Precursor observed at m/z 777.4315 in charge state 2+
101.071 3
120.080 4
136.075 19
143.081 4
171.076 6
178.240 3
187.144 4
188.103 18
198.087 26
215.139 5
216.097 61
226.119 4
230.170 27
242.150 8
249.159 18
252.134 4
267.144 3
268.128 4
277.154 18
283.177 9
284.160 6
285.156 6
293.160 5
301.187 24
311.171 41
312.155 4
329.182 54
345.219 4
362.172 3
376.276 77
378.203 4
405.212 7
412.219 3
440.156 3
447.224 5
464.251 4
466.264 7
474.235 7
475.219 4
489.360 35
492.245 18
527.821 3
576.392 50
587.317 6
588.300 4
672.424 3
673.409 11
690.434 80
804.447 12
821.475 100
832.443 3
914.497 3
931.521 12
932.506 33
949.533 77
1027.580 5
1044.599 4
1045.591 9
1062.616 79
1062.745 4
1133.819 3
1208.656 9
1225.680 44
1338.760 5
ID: NTLYLQMNSLK[TMT6plex] (0.80) / NTIYLQMNSLK[TMT6plex] (0.15)
The sequence fits with Ile and with Leu.
Fragment matches (first sequence):
  821.475 y5
  690.434 y4
  1062.616 y7
  949.533 y6
  376.276 y1
  216.097 b2
  329.182 b3
  576.392 y3
  1225.680 y8
  311.171 b3-H2O
  489.360 y2
  932.506 y6-NH3
  230.170 tag ion
  198.087 b2-H2O
  301.187 a3
  136.075 imm Y
  277.154 LY internal
  492.245 b4
  249.159 LY-CO internal
  188.103 a2
  931.521 y6-H2O
  804.447 y5-NH3
  673.409 y4-NH3
  1045.591 y7-NH3
  1208.656 y8-NH3
  242.150 LQ internal
  405.212 YLQ internal
  474.235 b4-H2O
  466.264 y6-H2O^2
  587.317 b5-H2O
  215.139 TL internal
  1338.760 y9
  378.203 TLY internal
  1044.599 y7-H2O
  464.251 a4
  475.219 b4-NH3
  312.155 b3-NH3
  187.144 TL-CO internal
  588.300 b5-NH3
  101.071 imm Q
  672.424 y4-H2O

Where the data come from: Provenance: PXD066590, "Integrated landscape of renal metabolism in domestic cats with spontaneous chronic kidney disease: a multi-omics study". Species: Felis catus. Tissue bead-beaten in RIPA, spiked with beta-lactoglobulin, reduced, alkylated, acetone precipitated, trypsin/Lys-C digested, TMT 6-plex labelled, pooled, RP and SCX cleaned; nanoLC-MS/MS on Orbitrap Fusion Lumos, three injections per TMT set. Experimental condition: material: kidney medulla. The proteins were cleaved with trypsin. Mass spectrometer used: Orbitrap Fusion Lumos.